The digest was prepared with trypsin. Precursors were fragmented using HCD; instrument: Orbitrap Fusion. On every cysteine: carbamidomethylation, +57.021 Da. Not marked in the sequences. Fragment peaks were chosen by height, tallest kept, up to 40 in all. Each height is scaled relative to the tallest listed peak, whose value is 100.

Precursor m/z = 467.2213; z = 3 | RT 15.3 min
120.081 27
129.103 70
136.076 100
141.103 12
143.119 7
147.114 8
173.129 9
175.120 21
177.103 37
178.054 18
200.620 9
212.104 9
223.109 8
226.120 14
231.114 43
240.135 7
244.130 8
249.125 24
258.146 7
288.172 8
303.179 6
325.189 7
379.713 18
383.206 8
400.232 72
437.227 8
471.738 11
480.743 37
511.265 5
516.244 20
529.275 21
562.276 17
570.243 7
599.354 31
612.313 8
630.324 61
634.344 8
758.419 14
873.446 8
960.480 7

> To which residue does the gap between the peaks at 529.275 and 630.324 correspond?
The gap comes to 101.049. The residue that fits is threonine (T), residue mass 101.048.

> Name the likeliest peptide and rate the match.
EFYSDKTEPQR 99%

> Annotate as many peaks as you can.
- 136.076: imm(Y)
- 400.232: y3+
- 630.324: y5+
- 480.743: y8++
- 120.081: imm(F)
- 249.125: a2+
- 529.275: y4+
- 175.120: y1+
- 379.713: y6++
- 562.276: y9++
- 226.120: internal PQ
- 758.419: y6+
- 471.738: y8-H2O++
- 200.620: y3++
- 873.446: y7+
- 437.227: y7++
- 383.206: y3-NH3+
- 244.130: internal DK
- 612.313: y5-H2O+
- 960.480: y8+
- 303.179: y2+
- 511.265: y4-H2O+

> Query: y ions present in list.
y1, y2, y3, y4, y5, y6, y7, y8 and y9.

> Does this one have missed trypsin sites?
missed=1; after K6.

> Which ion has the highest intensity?
What appears at m/z 136.076 is imm(Y), namely the immonium ion of tyrosine.

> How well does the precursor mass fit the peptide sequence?
The theoretical m/z is 467.2211, which gives an error of +0.4 ppm.